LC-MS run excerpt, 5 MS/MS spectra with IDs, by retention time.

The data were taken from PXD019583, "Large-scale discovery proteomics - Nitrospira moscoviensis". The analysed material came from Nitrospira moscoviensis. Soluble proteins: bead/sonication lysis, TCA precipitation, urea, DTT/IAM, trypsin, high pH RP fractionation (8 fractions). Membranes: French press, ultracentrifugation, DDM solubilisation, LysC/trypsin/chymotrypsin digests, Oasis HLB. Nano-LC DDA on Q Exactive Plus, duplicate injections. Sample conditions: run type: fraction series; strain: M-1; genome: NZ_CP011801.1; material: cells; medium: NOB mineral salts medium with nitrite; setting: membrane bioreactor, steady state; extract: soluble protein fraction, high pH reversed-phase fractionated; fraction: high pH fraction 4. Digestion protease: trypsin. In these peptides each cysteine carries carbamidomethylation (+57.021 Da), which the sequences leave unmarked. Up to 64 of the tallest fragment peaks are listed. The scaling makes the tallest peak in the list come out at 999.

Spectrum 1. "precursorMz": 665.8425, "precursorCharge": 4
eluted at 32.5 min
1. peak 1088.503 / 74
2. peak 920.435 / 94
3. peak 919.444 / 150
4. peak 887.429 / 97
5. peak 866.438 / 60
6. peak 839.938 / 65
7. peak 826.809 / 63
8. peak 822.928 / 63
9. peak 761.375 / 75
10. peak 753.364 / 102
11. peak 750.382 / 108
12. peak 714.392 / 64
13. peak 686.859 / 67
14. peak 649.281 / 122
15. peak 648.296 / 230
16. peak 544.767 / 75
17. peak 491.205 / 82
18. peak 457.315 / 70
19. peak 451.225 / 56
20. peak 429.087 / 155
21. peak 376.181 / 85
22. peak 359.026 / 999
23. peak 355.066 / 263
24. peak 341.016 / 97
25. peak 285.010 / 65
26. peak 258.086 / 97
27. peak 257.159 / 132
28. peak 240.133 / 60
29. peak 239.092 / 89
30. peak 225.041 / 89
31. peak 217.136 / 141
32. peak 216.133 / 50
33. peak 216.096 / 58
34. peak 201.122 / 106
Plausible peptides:
#1 KLSKPCQNKTEISQVGTISANNDK: fairly high, 90%
Modifications: only the fixed ones
From protein: Chaperonin GroEL (groEL, A0A0K2G9S5)
Location: 132-155
Protein's organism: Nitrospira moscoviensis
Ion assignments:
  376.18 y3
  648.30 y6
  761.38 y7
  919.44 y9
  457.32 b4
  714.39 b6
  451.23 y9-H2O 2+

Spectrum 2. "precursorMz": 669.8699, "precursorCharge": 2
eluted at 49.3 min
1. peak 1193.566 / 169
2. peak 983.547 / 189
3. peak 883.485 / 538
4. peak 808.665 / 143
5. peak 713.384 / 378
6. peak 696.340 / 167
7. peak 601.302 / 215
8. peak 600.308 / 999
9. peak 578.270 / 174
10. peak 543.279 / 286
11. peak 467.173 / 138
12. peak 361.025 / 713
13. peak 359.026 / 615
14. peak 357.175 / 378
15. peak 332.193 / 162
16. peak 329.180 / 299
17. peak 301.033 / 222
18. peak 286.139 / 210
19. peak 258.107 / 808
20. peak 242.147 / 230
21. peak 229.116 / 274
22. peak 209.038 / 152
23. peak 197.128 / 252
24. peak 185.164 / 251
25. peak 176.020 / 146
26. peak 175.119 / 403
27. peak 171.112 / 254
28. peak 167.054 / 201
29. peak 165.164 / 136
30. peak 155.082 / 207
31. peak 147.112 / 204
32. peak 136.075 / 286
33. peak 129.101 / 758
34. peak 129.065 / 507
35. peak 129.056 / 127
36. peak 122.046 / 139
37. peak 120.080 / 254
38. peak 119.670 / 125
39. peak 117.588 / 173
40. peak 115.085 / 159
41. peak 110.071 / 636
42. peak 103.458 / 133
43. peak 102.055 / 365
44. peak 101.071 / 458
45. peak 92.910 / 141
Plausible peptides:
#1 AGEVVGLLGPNGAGK: high, 99%
Modifications: none
From protein: Putative lipopolysaccharide transport protein B: ATP-binding component of ABC superfamily (lptB, A0A0K2G9P8)
Location: 48-62
Protein's organism: Nitrospira moscoviensis
Ion assignments:
  147.11 y1
  332.19 y4
  543.28 y6
  600.31 y7
  713.38 y8
  883.49 y10
  129.07 b2
  258.11 b3
  357.18 b4
  129.10 y1-H2O
  101.07 a2
  329.18 a4
  286.14 internal-GEV
  102.06 imm. E

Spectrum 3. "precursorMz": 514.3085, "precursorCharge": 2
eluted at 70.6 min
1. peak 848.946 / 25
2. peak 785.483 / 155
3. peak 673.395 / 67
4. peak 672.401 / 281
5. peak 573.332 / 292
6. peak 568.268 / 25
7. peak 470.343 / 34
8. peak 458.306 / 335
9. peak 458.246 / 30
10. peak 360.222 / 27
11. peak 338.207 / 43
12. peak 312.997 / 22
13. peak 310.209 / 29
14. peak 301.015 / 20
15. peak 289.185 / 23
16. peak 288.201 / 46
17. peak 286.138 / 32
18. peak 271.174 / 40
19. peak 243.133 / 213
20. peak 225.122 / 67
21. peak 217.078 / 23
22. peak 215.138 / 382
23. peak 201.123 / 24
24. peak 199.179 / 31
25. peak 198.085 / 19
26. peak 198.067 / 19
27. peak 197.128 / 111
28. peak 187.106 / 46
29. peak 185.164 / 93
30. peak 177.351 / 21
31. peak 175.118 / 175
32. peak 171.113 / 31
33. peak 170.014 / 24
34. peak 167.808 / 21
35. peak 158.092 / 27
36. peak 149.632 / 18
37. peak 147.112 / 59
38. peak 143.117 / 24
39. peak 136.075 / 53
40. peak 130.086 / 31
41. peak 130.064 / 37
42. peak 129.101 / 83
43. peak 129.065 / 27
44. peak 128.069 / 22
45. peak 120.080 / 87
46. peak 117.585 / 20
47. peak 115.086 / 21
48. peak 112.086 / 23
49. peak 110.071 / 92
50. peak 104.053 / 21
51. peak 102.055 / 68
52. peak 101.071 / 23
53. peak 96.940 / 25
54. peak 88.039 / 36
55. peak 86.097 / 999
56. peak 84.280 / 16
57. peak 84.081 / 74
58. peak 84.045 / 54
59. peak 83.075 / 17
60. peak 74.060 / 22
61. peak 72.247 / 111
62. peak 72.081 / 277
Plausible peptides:
#1 ELIVDGLLR: high, 99%
Modifications: none
From protein: VWFA domain-containing protein (NITMOv2_4068, A0A0K2GIM2)
Location: 522-530
Protein's organism: Nitrospira moscoviensis
Ion assignments:
  175.12 y1
  288.20 y2
  458.31 y4
  573.33 y5
  672.40 y6
  785.48 y7
  243.13 b2
  158.09 y1-NH3
  271.17 y2-NH3
  225.12 b2-H2O
  338.21 b3-H2O
  102.06 a1
  215.14 a2
  143.12 internal-GL-CO
  171.11 internal-GL
  286.14 internal-DGL
  72.08 imm. V
  84.05 imm. E-H2O
  86.10 imm. L/I
  88.04 imm. D
  112.09 imm. R-NH3

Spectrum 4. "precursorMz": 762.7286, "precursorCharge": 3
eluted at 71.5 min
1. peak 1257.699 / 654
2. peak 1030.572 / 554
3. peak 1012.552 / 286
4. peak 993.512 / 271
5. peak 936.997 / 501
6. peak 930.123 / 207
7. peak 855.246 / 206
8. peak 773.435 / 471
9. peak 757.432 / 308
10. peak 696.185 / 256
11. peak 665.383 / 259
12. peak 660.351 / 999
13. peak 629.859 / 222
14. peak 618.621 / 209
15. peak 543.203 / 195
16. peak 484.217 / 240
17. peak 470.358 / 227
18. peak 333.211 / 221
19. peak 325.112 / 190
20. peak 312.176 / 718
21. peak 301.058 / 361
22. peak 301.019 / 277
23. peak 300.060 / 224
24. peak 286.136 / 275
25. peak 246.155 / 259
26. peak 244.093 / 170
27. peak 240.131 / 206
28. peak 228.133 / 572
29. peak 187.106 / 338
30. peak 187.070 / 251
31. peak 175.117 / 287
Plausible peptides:
#1 ADVQGSSEALAGAVEKLPTESVK: fairly high, 90%
Modifications: none
From protein: Translation initiation factor IF-2 (infB, A0A0K2GJQ7)
Location: 643-665
Protein's organism: Nitrospira moscoviensis
Ion assignments:
  333.21 y3
  660.35 y6
  773.44 y7
  1030.57 y9
  1257.70 y12
  937.00 y19 2+
  187.07 b2
  286.14 b3
  1012.55 y9-H2O
  187.11 internal-SV
  228.13 internal-VQ

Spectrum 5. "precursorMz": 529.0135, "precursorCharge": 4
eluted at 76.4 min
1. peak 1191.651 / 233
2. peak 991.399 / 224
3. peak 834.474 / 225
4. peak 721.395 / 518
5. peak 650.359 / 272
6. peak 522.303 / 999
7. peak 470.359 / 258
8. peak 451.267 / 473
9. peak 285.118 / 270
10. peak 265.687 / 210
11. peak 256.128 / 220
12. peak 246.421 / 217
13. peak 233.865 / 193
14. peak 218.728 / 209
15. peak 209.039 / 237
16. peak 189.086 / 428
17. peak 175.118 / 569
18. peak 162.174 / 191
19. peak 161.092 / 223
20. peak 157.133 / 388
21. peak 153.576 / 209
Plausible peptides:
#1 TSDTAGDGTTTATVLAQAIYR: fairly high, 90%
Modifications: none
From protein: Chaperonin GroEL (groEL, A0A0K2G9S5)
Location: 80-100
Protein's organism: Nitrospira moscoviensis
Ion assignments:
  175.12 y1
  451.27 y3
  522.30 y4
  650.36 y5
  721.40 y6
  834.47 y7
  189.09 b2
  161.09 a2